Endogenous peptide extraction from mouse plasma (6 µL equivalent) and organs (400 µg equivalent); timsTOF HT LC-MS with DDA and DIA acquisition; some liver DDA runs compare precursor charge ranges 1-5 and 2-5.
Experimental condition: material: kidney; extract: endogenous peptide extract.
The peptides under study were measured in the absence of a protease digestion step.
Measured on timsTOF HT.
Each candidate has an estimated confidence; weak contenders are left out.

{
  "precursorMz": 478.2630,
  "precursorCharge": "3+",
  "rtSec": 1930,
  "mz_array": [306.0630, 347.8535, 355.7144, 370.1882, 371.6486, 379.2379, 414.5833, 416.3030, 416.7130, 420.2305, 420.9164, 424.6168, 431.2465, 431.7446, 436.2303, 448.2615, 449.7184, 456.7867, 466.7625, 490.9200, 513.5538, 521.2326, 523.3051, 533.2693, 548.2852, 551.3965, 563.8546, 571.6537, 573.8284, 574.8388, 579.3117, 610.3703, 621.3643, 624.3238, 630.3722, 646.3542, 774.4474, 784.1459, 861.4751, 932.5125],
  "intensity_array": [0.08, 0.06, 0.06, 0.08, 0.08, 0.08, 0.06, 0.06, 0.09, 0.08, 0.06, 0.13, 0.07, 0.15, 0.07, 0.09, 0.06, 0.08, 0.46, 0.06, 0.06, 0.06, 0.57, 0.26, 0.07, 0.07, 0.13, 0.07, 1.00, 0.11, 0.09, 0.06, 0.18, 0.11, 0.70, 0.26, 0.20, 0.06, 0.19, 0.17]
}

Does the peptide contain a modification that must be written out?
Yes, this peptide has acetylation on the N-terminus.

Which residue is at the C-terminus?
D = aspartate.

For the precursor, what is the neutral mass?
The expression (m/z − 1.00728) × 3 evaluates to 1431.767 Da.

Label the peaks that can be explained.
533.27 y4; 646.35 y5 +L; 774.45 y6 +K; 861.48 y7 +S; 431.25 y7²⁺; 932.51 y8 +A; 466.76 y8²⁺; 523.31 y9²⁺ +L; 573.83 y10²⁺ +T; 630.37 y11²⁺ +L; 621.36 y11-H2O²⁺

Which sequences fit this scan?
  [Acetyl]-MLTLASKLKRDD, 90%

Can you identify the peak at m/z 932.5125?
The peak at m/z 932.5125 is assigned to y8, which represents the last 8 residues (ASKLKRDD), charge 1+.

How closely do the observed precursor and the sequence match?
-5.8 ppm, based on a calculated m/z of 478.2658.